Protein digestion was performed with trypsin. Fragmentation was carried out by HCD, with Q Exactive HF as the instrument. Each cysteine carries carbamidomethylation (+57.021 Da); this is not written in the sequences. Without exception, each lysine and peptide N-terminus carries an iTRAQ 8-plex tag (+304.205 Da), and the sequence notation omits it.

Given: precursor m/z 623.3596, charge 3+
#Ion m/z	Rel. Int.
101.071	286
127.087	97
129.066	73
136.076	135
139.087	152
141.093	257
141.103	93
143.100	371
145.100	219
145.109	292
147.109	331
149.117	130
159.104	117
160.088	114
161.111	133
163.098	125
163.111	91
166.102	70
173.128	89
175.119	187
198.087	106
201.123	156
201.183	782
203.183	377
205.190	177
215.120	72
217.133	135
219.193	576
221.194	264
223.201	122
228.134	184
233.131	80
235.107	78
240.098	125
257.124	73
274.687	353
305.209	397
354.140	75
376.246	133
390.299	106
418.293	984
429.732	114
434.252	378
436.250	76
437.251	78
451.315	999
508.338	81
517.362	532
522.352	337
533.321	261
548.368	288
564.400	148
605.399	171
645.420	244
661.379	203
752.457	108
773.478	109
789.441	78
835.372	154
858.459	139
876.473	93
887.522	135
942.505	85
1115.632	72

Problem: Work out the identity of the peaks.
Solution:
- Q immonium, 101.071
- intact tag, 305.209
- b1, 434.252
- y1, 451.315
- y2, 522.352
- b2, 533.321
- b3, 661.379
- b4, 789.441
- b5-H2O, 858.459
- b5, 876.473

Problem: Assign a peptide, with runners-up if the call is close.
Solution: {"Q[+0.9840]VQQSIEDIAK": 0.99}

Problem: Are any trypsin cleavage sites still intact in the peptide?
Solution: There are none.

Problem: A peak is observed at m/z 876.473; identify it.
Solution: m/z 876.473 represents b5, namely the first 5 residues (QVQQS), charge 1+.

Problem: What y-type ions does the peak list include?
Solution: y1 and y2.